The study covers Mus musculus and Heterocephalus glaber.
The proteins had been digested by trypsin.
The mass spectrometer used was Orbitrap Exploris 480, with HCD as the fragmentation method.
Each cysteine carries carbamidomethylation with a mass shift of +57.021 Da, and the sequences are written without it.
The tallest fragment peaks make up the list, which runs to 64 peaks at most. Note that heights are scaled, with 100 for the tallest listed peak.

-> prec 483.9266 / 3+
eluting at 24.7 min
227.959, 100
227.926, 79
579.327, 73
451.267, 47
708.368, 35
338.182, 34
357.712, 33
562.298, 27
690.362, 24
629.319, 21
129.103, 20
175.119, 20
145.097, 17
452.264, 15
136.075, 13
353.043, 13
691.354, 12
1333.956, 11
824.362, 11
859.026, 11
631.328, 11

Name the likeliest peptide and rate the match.
KKNEELEQLYR (90%)

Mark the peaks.
y4+ = 579.327, y3+ = 451.267, y5+ = 708.368, y2+ = 338.182, y4-NH3+ = 562.298, y5-H2O+ = 690.362, b2++ = 129.103, y1+ = 175.119, Y immonium = 136.075

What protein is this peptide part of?
Pyridoxine-5'-phosphate oxidase (GW7_00444, G5BY20, Heterocephalus glaber), residues 289 to 299 (other genes whose proteins hold it: 1).

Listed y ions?
y1, y2, y3, y4 and y5.